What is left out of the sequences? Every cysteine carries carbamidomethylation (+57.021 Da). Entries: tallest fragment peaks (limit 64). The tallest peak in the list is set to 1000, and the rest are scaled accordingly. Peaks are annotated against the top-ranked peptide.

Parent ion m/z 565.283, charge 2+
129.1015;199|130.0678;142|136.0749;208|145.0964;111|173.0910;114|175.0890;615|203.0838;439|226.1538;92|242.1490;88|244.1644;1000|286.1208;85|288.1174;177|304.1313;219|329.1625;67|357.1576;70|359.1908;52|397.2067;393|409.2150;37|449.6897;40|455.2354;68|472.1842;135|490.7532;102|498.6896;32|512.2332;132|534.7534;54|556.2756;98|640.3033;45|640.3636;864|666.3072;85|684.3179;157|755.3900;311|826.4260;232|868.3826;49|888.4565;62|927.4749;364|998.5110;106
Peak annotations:
  244.16 y2
  359.19 y3
  640.36 y6
  755.39 y7
  826.43 y8
  927.47 y9
  998.51 y10
  203.08 b2
  304.13 b3
  129.10 y1-H2O
  226.15 y2-H2O
  455.24 y9-H2O^2
  490.75 y10-H2O^2
  286.12 b3-H2O
  357.16 b4-H2O
  472.18 b5-H2O
  868.38 b9-H2O
  175.09 a2
  556.28 p-H2O^2
  145.10 internal AT-CO
  173.09 internal AT
  288.12 internal TAD
  397.21 internal ADPL
Best match: MATADPLADPK (0.99)
PTMs: none
Bonds covered: 7 of 10
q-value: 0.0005
From protein: Glucose-methanol-choline oxidoreductase:FAD dependentoxidoreductase:GMC oxidoreductase (MSMEI_3295, I7FM11)
Precursor neutral mass: 1128.551 Da

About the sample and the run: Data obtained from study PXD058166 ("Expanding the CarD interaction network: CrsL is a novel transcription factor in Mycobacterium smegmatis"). Sample organism: Mycolicibacterium smegmatis. Recorded for this sample: material: cells; genotype: CarD-FLAG; treatment: anhydrotetracycline induction; dose: 1 ng/mL anhydrotetracycline; time: stationary phase (24 h); medium: Middlebrook 7H9 with 0.2% glycerol and 0.05% Tween 80; extract: anti-FLAG immunoprecipitation eluate. Cleaved with trypsin. Instrument and fragmentation method: Orbitrap Fusion Lumos, HCD.